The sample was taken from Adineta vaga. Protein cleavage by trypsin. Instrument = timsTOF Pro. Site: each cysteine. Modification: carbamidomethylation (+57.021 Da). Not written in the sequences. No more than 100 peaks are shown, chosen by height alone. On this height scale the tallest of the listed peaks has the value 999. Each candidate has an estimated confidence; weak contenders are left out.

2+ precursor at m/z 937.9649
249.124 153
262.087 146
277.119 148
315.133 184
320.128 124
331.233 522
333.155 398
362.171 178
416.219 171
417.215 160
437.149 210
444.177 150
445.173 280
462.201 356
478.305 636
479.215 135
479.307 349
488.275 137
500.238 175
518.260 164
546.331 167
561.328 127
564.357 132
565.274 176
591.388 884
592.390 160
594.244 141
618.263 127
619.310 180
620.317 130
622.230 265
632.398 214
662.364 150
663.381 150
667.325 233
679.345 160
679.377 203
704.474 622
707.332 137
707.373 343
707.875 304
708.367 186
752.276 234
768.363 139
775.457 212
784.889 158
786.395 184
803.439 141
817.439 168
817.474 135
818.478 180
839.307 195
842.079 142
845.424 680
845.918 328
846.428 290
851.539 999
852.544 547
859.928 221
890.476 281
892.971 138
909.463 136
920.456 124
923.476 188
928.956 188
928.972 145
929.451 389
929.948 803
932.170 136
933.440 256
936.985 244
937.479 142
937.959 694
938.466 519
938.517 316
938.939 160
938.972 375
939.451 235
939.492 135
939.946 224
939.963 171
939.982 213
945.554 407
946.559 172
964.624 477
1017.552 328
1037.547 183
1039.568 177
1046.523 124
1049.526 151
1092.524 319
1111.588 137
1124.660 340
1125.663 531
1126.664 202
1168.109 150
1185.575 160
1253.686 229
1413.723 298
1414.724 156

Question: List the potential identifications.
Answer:
1. GQFECECIFLLFALK | 0.99

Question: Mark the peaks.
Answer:
y3	331.233
b3	333.155
internal-FEC	437.149
b4-NH3	445.173
b4	462.201
y4	478.305
y4 13C	479.307
y5	591.388
y5 13C	592.390
b5	622.230
y6	704.474
y11²⁺	707.373
y11²⁺ 13C	707.875
y13²⁺	845.424
y7	851.539
y7 13C	852.544
y14²⁺	909.463
precursor-H2O²⁺	928.956
precursor-NH3²⁺	929.451
precursor-NH3²⁺ 13C	929.948
precursor²⁺	937.959
precursor²⁺ 13C	938.466
precursor²⁺ 13C2	938.972
y8	964.624
y9	1124.660
y10	1253.686
y11	1413.723
y11 13C	1414.724

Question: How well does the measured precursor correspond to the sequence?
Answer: The deviation from the calculated m/z of 937.9626 is +2.4 ppm.

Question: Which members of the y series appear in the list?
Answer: y3, y4, y5, y6, y7, y8, y9, y10, y11, y13 and y14.

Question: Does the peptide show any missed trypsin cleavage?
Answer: No, none.